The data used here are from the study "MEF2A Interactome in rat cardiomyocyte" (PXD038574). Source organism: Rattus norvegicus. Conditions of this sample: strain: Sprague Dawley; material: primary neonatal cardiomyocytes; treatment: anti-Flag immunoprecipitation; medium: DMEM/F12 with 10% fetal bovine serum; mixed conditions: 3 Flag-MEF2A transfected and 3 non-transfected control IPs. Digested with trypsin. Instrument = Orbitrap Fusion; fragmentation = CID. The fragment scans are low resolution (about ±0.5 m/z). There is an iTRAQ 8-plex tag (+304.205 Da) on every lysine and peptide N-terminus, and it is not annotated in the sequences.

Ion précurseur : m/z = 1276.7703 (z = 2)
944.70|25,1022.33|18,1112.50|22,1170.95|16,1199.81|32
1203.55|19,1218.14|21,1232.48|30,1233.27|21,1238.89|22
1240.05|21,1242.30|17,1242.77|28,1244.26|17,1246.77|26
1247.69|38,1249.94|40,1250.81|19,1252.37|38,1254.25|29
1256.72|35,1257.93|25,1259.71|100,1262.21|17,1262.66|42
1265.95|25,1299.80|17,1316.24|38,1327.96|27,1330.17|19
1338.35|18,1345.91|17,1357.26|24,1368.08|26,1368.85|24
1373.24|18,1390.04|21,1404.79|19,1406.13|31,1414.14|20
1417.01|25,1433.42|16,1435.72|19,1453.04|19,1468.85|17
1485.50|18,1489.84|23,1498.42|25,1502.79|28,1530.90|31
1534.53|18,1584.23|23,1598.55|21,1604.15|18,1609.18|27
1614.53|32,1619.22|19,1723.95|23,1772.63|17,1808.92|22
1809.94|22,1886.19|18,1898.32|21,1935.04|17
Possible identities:
* LLIVSNPVDILTYVAWK (60%)
Matched peaks:
944.70|25 b6,1022.33|18 ?,1112.50|22 ?,1170.95|16 ?,1199.81|32 ?
1203.55|19 ?,1218.14|21 ?,1232.48|30 ?,1233.27|21 ?,1238.89|22 ?
1240.05|21 ?,1242.30|17 ?,1242.77|28 ?,1244.26|17 ?,1246.77|26 ?
1247.69|38 ?,1249.94|40 ?,1250.81|19 ?,1252.37|38 ?,1254.25|29 ?
1256.72|35 ?,1257.93|25 ?,1259.71|100 ?,1262.21|17 ?,1262.66|42 ?
1265.95|25 ?,1299.80|17 ?,1316.24|38 ?,1327.96|27 ?,1330.17|19 ?
1338.35|18 ?,1345.91|17 ?,1357.26|24 ?,1368.08|26 ?,1368.85|24 ?
1373.24|18 ?,1390.04|21 ?,1404.79|19 ?,1406.13|31 ?,1414.14|20 ?
1417.01|25 ?,1433.42|16 ?,1435.72|19 ?,1453.04|19 ?,1468.85|17 ?
1485.50|18 ?,1489.84|23 ?,1498.42|25 ?,1502.79|28 ?,1530.90|31 ?
1534.53|18 ?,1584.23|23 ?,1598.55|21 ?,1604.15|18 ?,1609.18|27 ?
1614.53|32 ?,1619.22|19 ?,1723.95|23 ?,1772.63|17 ?,1808.92|22 ?
1809.94|22 ?,1886.19|18 ?,1898.32|21 ?,1935.04|17 ?